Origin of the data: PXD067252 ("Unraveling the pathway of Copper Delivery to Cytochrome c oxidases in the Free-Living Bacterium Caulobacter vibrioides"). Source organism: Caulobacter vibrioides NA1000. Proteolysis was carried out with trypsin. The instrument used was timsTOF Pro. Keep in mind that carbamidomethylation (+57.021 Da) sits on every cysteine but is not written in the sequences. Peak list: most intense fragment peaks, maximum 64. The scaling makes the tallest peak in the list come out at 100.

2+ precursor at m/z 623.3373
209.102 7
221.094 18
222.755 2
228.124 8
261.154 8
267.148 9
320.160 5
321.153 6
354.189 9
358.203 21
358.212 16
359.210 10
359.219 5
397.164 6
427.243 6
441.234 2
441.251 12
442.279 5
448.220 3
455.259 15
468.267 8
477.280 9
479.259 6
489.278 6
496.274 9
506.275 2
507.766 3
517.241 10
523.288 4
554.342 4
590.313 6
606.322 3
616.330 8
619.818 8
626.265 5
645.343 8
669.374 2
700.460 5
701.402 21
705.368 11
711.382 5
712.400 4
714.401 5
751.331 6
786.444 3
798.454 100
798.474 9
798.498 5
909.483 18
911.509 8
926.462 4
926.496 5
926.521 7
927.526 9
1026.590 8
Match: GYVQPFLFFK
Estimated confidence: almost certain, 99%
Alternative assignments: none
Monoisotopic mass: 1244.6594 Da; Matched intensity: 40%; Cleavages seen: 6 of 9; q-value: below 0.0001; Neutral mass: 1244.660 Da
Peaks accounted for:
221.09 → b2
320.16 → b3
358.21 → int. PFL
441.25 → y3
448.22 → b4
554.34 → y4
701.40 → y5
798.45 → y6
909.48 → y7-NH3
926.52 → y7